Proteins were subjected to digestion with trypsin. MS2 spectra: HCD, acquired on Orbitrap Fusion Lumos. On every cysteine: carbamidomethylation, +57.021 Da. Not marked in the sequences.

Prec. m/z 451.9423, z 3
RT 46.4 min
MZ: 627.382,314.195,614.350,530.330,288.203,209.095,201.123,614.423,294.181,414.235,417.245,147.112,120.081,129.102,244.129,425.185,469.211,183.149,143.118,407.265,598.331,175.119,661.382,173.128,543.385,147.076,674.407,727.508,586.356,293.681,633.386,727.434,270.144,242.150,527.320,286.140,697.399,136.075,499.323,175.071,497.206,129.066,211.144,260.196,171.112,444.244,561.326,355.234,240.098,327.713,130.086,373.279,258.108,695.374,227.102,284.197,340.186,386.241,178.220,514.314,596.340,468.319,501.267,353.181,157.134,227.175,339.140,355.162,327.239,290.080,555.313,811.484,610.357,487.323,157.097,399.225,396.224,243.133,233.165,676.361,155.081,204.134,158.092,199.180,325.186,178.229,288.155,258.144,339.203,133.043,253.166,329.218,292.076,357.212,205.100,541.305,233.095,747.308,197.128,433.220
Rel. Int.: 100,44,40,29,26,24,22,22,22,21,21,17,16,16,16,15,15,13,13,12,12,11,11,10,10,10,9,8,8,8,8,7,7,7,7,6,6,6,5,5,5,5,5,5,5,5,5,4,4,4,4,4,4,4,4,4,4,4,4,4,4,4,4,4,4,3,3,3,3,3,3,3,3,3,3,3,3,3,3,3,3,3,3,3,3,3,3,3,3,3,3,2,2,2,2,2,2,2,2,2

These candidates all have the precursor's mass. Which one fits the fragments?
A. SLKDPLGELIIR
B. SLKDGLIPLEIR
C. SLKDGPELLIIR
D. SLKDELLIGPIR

B.

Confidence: 99%
Identified fragments: y1-17 (158.092), a2 (173.128), y1 (175.119), b2 (201.123), internal-GLI (284.197), internal-DGL (286.140), y2 (288.203), y5^2 (314.195), b3 (329.218), internal-PLE (340.186), internal-LKD (357.212), internal-DGLI (399.225), internal-LKDG (414.235), y3 (417.245), b4 (444.244), b5 (501.267), y4 (530.330), a6 (586.356), b6-18 (596.340), y5-17 (610.357), b6 (614.350), y5 (627.382), b7 (727.434)